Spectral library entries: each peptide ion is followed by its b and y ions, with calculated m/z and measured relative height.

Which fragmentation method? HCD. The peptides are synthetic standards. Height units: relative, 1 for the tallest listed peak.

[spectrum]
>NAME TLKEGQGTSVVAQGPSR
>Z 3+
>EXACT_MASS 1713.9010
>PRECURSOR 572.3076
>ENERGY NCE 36
175.12=0.089 <y1>; 180.11=0.009 <y3^2>; 215.14=0.099 <b2>; 262.15=0.012 <y2>
272.65=0.025 <y5^2>; 308.16=0.008 <y6^2>; 343.23=0.011 <b3>; 359.20=0.131 <y3>
416.23=0.568 <y4>; 451.73=0.013 <b9^2>; 472.28=0.028 <b4>; 544.28=0.421 <y5>
615.32=1.000 <y6>; 657.36=0.044 <b6>; 714.38=0.828 <b7>; 714.39=0.828 <y7>
750.89=0.041 <y15^2>; 813.46=0.140 <y8>; 815.43=0.034 <b8>; 900.49=0.153 <y9>
902.46=0.079 <b9>; 1001.53=0.094 <b10>; 1001.54=0.094 <y10>; 1058.56=0.022 <y11>

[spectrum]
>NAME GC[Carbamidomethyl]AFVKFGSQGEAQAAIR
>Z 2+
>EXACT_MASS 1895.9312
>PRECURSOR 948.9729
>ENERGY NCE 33
175.12=0.140 <y1>; 218.06=0.159 <b2>; 289.10=0.674 <b3>; 359.24=0.037 <y3>
430.28=0.052 <y4>; 436.16=0.269 <b4>; 535.23=0.092 <b5>; 558.34=0.038 <y5>
629.37=0.110 <y6>; 681.86=0.273 <y13^2>; 731.39=0.063 <y14^2>; 734.34=0.021 <b14^2>
758.42=0.026 <y7>; 804.93=0.047 <y15^2>; 810.40=0.089 <b7>; 815.44=0.207 <y8>
920.46=0.022 <y17^2>; 943.50=0.106 <y9>; 1030.53=0.140 <y10>; 1087.55=0.812 <y11>
1234.62=1.000 <y12>; 1339.61=0.022 <b13>; 1362.71=0.715 <y13>; 1461.78=0.201 <y14>
1608.85=0.056 <y15>

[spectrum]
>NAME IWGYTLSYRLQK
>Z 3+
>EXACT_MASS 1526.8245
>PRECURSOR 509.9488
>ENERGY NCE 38
147.11=0.124 <y1>; 275.17=0.033 <y2>; 300.17=0.113 <b2>; 357.19=0.018 <b3>
388.26=0.044 <y3>; 397.73=0.046 <y6^2>; 454.27=0.087 <y7^2>; 504.80=0.122 <y8^2>
544.36=0.074 <y4>; 586.33=0.054 <y9^2>; 614.84=0.105 <y10^2>; 707.42=0.247 <y5>
707.88=0.019 <y11^2>; 794.45=1.000 <y6>; 907.54=0.542 <y7>; 1008.58=0.537 <y8>
1140.58=0.013 <b9>; 1171.65=0.092 <y9>; 1228.67=0.171 <y10>

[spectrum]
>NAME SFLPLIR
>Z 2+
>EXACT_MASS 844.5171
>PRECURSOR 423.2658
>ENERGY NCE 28
175.12=0.036 <y1>; 235.11=0.436 <b2>; 249.67=0.188 <y4^2>; 288.20=0.015 <y2>
306.22=0.062 <y5^2>; 348.19=0.033 <b3>; 401.29=0.037 <y3>; 445.24=0.001 <b4>
498.34=1.000 <y4>; 611.42=0.354 <y5>; 758.49=0.007 <y6>

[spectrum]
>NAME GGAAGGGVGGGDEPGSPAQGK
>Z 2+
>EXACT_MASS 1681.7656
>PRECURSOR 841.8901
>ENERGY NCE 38
115.05=0.024 <b2>; 147.11=0.049 <y1>; 186.09=0.323 <b3>; 204.13=0.243 <y2>
257.12=0.071 <b4>; 314.15=0.045 <b5>; 332.19=0.261 <y3>; 403.23=0.086 <y4>
500.28=1.000 <y5>; 587.31=0.115 <y6>; 644.34=0.089 <y7>; 741.39=0.714 <y8>
870.43=0.073 <y9>; 1042.48=0.048 <y11>; 1099.50=0.040 <y12>; 1156.52=0.266 <y13>

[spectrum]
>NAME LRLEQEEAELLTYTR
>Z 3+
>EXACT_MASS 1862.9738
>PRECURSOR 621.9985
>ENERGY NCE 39
175.12=0.304 <y1>; 270.19=0.115 <b2>; 276.17=0.143 <y2>; 320.69=0.035 <b5^2>
383.28=0.042 <b3>; 385.21=0.044 <b6^2>; 439.23=0.351 <y3>; 449.74=0.032 <b7^2>
485.25=0.018 <b8^2>; 512.32=0.303 <b4>; 540.28=1.000 <y4>; 640.38=0.323 <b5>
653.36=0.875 <y5>; 766.45=0.414 <y6>; 769.42=0.410 <b6>; 895.49=0.243 <y7>
898.46=0.521 <b7>; 966.53=0.164 <y8>; 969.50=0.297 <b8>; 1095.57=0.032 <y9>
1098.54=0.705 <b9>; 1211.63=0.098 <b10>

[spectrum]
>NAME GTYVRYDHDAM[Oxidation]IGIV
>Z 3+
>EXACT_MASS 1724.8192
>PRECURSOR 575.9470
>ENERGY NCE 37
118.09=0.281 <y1>; 159.08=0.046 <b2>; 231.17=0.040 <y2>; 496.73=0.078 <b8^2>
554.25=0.844 <b9^2>; 577.31=0.021 <b5>; 589.76=1.000 <b10^2>; 663.28=0.844 <b11^2>
702.85=0.014 <y12^2>; 719.82=0.024 <b12^2>; 748.34=0.069 <b13^2>; 855.40=0.108 <b7>
992.46=0.048 <b8>; 1107.49=0.072 <b9>; 1178.52=0.038 <b10>

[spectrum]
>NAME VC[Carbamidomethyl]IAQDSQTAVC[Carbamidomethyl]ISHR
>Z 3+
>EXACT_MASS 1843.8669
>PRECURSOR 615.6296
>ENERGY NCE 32
175.12=0.319 <y1>; 260.11=1.000 <b2>; 312.18=0.051 <y2>; 373.19=0.193 <b3>
386.20=0.093 <y6^2>; 399.21=0.336 <y3>; 444.23=0.072 <b4>; 472.24=0.049 <y8^2>
512.29=0.223 <y4>; 579.79=0.092 <y10^2>; 637.30=0.270 <y11^2>; 672.32=0.802 <y5>
687.31=0.088 <b6>; 701.33=0.088 <y12^2>; 736.85=0.527 <y13^2>; 771.39=0.554 <y6>
793.39=0.319 <y14^2>; 842.43=0.558 <y7>; 873.41=0.074 <y15^2>; 943.48=0.502 <y8>
1071.54=0.176 <y9>; 1158.57=0.105 <y10>; 1273.60=0.231 <y11>